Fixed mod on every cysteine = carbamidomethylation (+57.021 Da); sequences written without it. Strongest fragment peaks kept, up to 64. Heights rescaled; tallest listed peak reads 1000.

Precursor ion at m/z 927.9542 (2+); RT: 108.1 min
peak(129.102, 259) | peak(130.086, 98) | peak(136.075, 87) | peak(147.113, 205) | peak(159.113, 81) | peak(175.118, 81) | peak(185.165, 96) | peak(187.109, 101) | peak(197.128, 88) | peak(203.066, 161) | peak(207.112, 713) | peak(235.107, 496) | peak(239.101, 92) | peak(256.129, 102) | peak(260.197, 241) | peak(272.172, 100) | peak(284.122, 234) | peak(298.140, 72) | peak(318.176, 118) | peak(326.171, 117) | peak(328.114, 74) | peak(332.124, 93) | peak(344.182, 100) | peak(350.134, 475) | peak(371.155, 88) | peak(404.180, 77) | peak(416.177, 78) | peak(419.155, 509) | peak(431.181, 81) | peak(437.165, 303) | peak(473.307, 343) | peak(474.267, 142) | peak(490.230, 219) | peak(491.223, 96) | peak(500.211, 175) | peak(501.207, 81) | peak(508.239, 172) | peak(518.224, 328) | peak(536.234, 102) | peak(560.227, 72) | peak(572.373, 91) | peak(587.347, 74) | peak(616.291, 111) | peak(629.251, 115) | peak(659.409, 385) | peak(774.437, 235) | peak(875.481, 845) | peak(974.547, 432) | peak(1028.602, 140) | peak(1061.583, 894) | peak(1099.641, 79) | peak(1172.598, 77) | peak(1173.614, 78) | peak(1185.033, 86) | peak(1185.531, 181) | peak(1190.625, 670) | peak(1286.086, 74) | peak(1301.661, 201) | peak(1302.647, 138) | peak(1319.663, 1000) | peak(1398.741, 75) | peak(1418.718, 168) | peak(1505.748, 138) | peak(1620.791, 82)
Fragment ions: y1-18 = 129.102, y1-17 = 130.086, y1 = 147.113, internal SV-28 = 159.113, internal SV = 187.109, internal DS = 203.066, a2 = 207.112, b2 = 235.107, y2 = 260.197, b3-18 = 332.124, b3 = 350.134, internal DSVN = 416.177, b4-18 = 419.155, b4 = 437.165, y4 = 473.307, a5 = 508.239, b5-18 = 518.224, b5 = 536.234, y5 = 572.373, y6 = 659.409, y7 = 774.437, y8 = 875.481, y9 = 974.547, y10 = 1061.583, y11 = 1190.625, y12-18 = 1301.661, y12-17 = 1302.647, y12 = 1319.663, y15 = 1620.791
Proposed sequence: SFDSVEESVTDSVNVIK (prob. 99%)
Mods: none
Theoretical neutral mass: 1853.8895 Da
Error: +2.4 ppm
Matched intensity: 72%
Backbone bonds with an ion: 14 of 16
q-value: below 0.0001
Source protein: carbonic anhydrase (BATR1942_13135, A0ABN3ZE89)
Taxon: Bacillus atrophaeus
Observed mass: 1853.894 Da
Stretches of unproven order: S1-F2, N14-V15

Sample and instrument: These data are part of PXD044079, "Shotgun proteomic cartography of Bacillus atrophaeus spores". Species: Bacillus atrophaeus ATCC 9372. Sample details: strain: ATCC 9372; material: spores; extract: SDS-PAGE single band, trypsin digest. Proteolysis was carried out with trypsin. Instrument used: Q Exactive HF.